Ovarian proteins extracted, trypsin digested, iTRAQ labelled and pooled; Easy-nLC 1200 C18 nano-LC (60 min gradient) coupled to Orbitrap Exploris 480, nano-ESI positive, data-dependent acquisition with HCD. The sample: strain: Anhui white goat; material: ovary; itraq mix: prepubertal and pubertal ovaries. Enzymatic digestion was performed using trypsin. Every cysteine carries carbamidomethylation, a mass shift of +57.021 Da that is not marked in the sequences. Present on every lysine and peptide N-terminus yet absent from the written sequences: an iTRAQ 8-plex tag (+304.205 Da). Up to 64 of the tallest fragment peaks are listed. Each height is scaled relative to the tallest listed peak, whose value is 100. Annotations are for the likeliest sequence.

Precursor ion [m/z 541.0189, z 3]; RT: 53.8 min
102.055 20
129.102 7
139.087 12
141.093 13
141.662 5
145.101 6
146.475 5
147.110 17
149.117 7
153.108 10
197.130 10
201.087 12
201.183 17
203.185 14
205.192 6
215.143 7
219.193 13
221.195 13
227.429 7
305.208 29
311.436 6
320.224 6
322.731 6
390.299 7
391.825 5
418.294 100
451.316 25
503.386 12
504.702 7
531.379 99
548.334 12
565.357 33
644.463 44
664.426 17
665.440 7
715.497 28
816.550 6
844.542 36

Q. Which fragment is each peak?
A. 451.316 (y1 +K), 565.357 (y2 +N), 664.426 (y3 +V), 418.294 (b1 +I), 531.379 (b2 +I), 644.463 (b3 +I), 715.497 (b4 +A), 844.542 (b5 +E), 548.334 (y2-NH3), 390.299 (a1), 503.386 (a2), 816.550 (a5), 201.087 (int AE), 102.055 (E immonium)

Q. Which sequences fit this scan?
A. IIIAEIVNK
Confidence in the match: high

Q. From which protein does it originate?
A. Unconventional myosin-Ib (MYO1B, A0A452EH95), residues 991 to 999 (other genes whose proteins hold it: 8).